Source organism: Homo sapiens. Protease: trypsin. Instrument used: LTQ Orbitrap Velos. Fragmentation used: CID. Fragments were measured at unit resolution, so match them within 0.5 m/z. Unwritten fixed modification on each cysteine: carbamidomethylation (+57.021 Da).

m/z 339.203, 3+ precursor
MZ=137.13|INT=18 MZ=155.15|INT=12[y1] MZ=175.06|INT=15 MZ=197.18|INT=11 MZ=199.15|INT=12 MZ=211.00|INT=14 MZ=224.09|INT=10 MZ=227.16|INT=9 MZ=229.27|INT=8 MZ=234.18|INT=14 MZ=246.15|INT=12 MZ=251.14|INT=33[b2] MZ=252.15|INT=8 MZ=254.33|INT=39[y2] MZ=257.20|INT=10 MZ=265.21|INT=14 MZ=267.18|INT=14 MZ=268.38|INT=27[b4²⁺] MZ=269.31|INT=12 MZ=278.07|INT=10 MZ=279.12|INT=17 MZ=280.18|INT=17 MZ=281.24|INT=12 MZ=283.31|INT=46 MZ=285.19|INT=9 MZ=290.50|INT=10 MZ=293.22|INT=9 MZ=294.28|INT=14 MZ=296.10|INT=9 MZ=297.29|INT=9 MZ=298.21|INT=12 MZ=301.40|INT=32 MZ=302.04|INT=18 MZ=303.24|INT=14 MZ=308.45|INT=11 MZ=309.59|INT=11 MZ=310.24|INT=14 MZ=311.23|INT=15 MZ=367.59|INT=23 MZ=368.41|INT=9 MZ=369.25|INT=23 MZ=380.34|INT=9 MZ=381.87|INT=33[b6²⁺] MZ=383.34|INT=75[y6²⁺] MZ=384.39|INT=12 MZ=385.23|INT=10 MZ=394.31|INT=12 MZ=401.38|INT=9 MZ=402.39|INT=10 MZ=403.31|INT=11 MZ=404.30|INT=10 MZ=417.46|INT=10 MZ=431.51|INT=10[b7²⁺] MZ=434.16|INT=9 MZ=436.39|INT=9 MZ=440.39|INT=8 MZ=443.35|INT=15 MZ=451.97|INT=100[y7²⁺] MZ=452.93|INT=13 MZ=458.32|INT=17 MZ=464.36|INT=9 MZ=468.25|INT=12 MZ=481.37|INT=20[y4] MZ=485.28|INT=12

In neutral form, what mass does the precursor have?
First m/z − 1.00728, then × 3: 1014.587 Da.

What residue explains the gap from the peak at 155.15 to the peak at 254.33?
Observed difference: 99.18. Matching residue: valine (V). Residue mass: 99.07.

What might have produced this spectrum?
1. LHFHNLVK(+8.01) 99%

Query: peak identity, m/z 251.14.
m/z 251.14 is assigned as b2, that is, the first 2 residues (LH), charge 1+.

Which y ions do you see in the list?
y1, y2, y4, y6 and y7.

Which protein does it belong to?
Nucleolar protein 56 (NOP56, O00567), residues 127 to 134.